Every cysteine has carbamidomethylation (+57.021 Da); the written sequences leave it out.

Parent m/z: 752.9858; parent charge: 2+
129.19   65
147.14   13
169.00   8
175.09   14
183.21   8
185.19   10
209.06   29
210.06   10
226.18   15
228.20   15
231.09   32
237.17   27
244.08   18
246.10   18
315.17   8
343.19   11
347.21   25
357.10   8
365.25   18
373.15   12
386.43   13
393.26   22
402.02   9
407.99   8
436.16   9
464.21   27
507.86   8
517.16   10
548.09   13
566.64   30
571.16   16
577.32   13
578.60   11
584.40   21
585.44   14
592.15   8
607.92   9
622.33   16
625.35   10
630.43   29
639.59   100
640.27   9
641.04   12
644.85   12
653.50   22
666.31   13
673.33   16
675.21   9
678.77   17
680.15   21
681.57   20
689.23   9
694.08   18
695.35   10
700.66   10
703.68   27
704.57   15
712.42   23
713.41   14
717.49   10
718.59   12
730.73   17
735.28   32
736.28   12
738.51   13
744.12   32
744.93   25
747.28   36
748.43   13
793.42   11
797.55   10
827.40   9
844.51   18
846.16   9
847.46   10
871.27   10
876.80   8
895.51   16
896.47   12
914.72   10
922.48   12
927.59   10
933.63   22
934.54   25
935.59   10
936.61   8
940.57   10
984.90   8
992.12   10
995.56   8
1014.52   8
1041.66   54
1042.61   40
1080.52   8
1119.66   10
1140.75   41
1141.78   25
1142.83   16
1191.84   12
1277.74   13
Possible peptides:
- VKHVTLDKPKIVK 0.99
Mods: none
Molecular formula: C70H125N19O17
Calculated mass: 1503.9501 Da
Intensity explained: 36%
Bonds covered: 10 of 12
Order not fixed by the main ion series: P9-I11
Peak identities: y1-H2O+ at 129.19, y1+ at 147.14, b2+ at 228.20, y2+ at 246.10, b3-H2O+ at 347.21, y6++ at 357.10, b3+ at 365.25, b4+ at 464.21, y5+ at 584.40, y11++ at 639.59, y12++ at 703.68, y6+ at 712.42, y6+ 13C at 713.41, precursor-H2O++ at 744.12, b7+ at 793.42, y7+ at 827.40, y8+ at 940.57, y9+ at 1041.66, y9+ 13C at 1042.61, y10+ at 1140.75, y10+ 13C at 1141.78, y11+ at 1277.74

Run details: This sample is of Sus scrofa domesticus origin. The proteins had been digested by trypsin. Peptides were fragmented with HCD. MS2 resolution: low (0.5 m/z tolerance).